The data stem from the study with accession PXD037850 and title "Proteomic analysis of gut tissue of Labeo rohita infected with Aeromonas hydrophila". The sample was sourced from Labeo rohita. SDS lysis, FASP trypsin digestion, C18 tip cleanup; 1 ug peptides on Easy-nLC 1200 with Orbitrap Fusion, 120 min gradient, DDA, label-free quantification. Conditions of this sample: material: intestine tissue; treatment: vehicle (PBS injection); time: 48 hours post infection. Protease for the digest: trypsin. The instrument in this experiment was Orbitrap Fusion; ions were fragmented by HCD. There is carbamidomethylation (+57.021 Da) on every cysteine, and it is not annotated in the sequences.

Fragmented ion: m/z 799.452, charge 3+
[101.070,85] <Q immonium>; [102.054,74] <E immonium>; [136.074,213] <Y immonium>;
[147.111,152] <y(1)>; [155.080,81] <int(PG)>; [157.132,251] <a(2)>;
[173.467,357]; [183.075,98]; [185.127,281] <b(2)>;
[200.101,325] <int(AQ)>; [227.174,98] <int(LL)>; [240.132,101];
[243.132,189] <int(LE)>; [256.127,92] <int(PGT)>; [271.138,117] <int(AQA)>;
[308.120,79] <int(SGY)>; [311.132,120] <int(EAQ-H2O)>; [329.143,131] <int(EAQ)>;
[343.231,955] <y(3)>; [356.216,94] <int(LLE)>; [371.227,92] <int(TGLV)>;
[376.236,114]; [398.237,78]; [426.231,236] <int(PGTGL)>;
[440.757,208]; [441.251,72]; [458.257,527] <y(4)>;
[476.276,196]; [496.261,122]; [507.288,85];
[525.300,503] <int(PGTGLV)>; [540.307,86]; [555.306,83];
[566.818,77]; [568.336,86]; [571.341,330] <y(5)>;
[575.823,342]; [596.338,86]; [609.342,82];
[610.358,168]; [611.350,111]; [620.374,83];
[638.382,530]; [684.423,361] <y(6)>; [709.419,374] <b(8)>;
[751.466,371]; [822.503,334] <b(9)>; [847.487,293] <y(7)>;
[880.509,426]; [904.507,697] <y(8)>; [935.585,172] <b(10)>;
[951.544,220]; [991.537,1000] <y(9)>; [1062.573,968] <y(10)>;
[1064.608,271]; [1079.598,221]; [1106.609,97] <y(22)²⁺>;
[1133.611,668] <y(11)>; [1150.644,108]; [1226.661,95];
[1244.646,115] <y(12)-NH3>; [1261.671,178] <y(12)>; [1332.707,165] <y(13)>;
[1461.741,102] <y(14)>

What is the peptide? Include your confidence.
IAPGTGLVLLEAQAASGYIIDPVK
Assignment confidence: 99%

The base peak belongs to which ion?
You are looking at y(9) at m/z 991.537, which corresponds to the last 9 residues (SGYIIDPVK), charge 1+.

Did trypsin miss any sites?
No missed sites.